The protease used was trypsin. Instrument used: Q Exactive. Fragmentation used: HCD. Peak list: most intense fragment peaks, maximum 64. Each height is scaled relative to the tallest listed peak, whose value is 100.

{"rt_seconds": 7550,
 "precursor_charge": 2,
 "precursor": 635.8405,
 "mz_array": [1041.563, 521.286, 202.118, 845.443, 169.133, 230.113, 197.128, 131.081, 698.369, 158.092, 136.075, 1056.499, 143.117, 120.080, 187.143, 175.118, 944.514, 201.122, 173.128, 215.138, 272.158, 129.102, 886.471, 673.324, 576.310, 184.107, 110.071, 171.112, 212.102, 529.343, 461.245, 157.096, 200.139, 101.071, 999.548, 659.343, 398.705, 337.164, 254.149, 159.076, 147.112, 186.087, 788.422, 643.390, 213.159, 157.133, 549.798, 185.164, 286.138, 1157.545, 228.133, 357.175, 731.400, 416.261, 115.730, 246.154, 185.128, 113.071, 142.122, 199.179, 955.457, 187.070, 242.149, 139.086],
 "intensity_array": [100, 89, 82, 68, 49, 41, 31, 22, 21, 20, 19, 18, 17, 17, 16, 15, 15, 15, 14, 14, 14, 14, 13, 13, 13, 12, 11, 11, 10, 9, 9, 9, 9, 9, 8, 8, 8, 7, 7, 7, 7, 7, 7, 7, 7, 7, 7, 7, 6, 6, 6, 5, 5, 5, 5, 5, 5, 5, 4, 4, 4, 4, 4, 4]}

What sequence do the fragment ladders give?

The neutral mass is 1269.666 Da for the 2+ precursor at m/z 635.8405.

Reading from the C-terminal end, the y series starts at water plus a proton (19.018):
y1 175.118: +156.100 = R
y? 416.261: +241.143 = maybe L/I + Q; order not shown
y? 529.343: +113.082 = L/I
y? 731.400: +202.057 = maybe D + S; order not shown
y? 788.422: +57.022 = G
y? 845.443: +57.021 = G
y? 944.514: +99.071 = V
y? 1041.563: +97.049 = P
Last y -> MH+ (whole peptide): 229.11 = maybe Q + T; order not shown

b series read N-terminus first; origin at a proton (1.007):
b1 159.076: +158.069 = T with the terminal +57.02
b2 230.113: +71.037 = A

Result: (cam)-TAPVGG(202.057 Da)L(241.143 Da)R, incomplete where a mass is shown. I and L are not distinguished.

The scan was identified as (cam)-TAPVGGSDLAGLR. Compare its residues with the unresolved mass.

202.057: SD, 202.059 by calculation
241.143: AGL, 241.143 by calculation
Whole peptide: calculated 1269.668 Da, measured 1269.666.

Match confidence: 0.85
Annotation: {"VG-CO internal": 129.102, "a(1)": 131.081, "GL-CO internal": 143.117, "VG internal": 157.096, "LA-CO internal": 157.133, "y(1)-NH3": 158.092, "b(1)": 159.076, "PV-CO internal": 169.133, "GL internal": 171.112, "y(1)": 175.118, "LA internal": 185.128, "PV internal": 197.128, "a(2)": 202.118, "b(2)-H2O": 212.102, "b(2)": 230.113, "LAG internal": 242.149, "PVG internal": 254.149, "DLAG internal": 357.175, "y(4)": 416.261, "y(11)++": 521.286, "y(5)": 529.343, "y(7)": 731.400, "y(8)": 788.422, "y(9)": 845.443, "y(10)": 944.514, "y(11)": 1041.563}